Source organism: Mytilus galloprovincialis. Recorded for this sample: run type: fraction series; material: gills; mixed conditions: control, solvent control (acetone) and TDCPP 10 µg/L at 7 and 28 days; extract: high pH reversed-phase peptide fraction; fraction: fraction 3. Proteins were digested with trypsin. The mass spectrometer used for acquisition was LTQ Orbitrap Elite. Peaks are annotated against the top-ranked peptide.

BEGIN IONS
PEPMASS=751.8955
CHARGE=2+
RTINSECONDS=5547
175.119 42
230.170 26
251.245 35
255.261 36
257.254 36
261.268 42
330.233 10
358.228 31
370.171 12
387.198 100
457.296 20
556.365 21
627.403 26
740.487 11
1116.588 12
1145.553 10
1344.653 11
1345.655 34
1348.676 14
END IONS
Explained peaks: 175.12 y1, 387.20 y3, 1145.55 y10, 358.23 b1, 457.30 b2, 556.37 b3, 627.40 b4, 740.49 b5, 1116.59 b8, 370.17 y3-NH3, 330.23 a1, 230.17 cleaved tag
Interpretation: (+229.16)-QVVAIC(+57.02)TDPDR, probability 99%
PTMs: a TMT 6/10/11-plex tag on the N-terminus and carbamidomethylation on C6 | Chemical formula: C60[13C]4H108N17[15N]O21S | Calculated monoisotopic mass: 1501.7762 Da | Share of listed intensity explained: 61% | Cleavages seen: 7 of 10 | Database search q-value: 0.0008 | Source protein: alanine transaminase (MGAL_10B083291, A0A8B6CBI6) | Position in protein: 97-107 | Species: Mytilus galloprovincialis | Neutral mass: 1501.776 Da | Residues whose order the peaks leave open: C6-D8, P9-D10